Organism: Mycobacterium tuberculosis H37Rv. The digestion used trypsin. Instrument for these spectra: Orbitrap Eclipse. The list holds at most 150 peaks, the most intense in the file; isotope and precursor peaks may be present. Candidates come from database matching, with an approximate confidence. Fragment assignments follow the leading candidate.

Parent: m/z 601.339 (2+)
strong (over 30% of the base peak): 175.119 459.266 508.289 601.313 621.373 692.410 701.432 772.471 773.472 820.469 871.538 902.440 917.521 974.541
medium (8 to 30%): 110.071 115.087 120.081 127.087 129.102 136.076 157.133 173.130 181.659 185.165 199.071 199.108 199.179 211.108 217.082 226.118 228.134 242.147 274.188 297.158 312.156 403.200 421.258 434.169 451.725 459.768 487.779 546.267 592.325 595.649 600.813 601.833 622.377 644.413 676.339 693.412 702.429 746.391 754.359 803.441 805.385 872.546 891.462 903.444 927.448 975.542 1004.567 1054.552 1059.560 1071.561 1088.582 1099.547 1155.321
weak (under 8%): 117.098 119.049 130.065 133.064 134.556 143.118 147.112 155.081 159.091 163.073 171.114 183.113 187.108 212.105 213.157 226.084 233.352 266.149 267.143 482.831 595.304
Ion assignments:
ion	m/z
y1	175.119
y2	274.188
y3	421.258
y4	508.289
y5	621.373
y6	692.410
y7	820.469
y8	917.521
y8++	459.266
y9	974.541
y9++	487.779
y10	1088.582
b2	228.134
y7-NH3	803.441
y10-NH3	1071.561
b2-NH3	211.108
b3-H2O	267.143
prec-H2O++	592.325
GP-CO internal	127.087
GP internal	155.081
PQ internal	226.118
PQA internal	297.158
Imm-F	120.081
y8++ iso1	459.768
y5 iso1	622.377
y6 iso1	693.412
y9 iso1	975.542
Sequences that fit:
1) LNGPQALSFVR (0.99)
Chemical formula: C54H88N16O15 | Protein: Conserved protein (CPSA-related protein) (Rv3267, P96872) | Location: 226-236 | Measured neutral mass: 1200.663 Da | Residues whose order the peaks leave open: none
Likely co-fragmented peptide: ESLVAGGSLVLR, charge 2, m/z 600.85; its peaks: b2 217.082, y6 644.413, y7 701.432, y8 772.471, y9 871.538